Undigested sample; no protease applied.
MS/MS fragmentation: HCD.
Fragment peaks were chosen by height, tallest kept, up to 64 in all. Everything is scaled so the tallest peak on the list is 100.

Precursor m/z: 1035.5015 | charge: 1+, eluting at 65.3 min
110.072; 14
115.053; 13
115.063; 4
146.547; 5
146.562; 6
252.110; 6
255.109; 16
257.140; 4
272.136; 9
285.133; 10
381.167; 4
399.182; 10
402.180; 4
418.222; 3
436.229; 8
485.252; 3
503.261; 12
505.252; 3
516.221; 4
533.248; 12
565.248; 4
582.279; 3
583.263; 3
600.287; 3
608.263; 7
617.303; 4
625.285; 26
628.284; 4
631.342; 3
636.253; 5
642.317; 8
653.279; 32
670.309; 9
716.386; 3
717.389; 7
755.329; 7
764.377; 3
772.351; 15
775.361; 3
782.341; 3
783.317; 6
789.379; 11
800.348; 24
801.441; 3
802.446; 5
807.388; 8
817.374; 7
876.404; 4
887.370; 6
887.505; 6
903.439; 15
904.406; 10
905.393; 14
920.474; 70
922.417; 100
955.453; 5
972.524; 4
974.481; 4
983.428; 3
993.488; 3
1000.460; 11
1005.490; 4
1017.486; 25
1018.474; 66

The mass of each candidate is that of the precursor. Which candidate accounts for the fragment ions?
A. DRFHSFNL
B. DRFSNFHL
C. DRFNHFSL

C.

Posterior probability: 0.99
Fragment annotation: H immonium at 110.072 | internal NH at 252.110 | internal HF-28 at 257.140 | b2 at 272.136 | internal HF at 285.133 | internal RFN at 418.222 | y4-18 at 485.252 | y4 at 503.261 | a4 at 505.252 | b4-17 at 516.221 | b4 at 533.248 | y5-17 at 600.287 | y5 at 617.303 | b5-17 at 653.279 | b5 at 670.309 | y6 at 764.377 | a6 at 789.379 | b6-17 at 800.348 | b6 at 817.374 | b7-17 at 887.370 | y7-17 at 903.439 | b7 at 904.406 | y7 at 920.474 | parent-18 at 1017.486 | parent-17 at 1018.474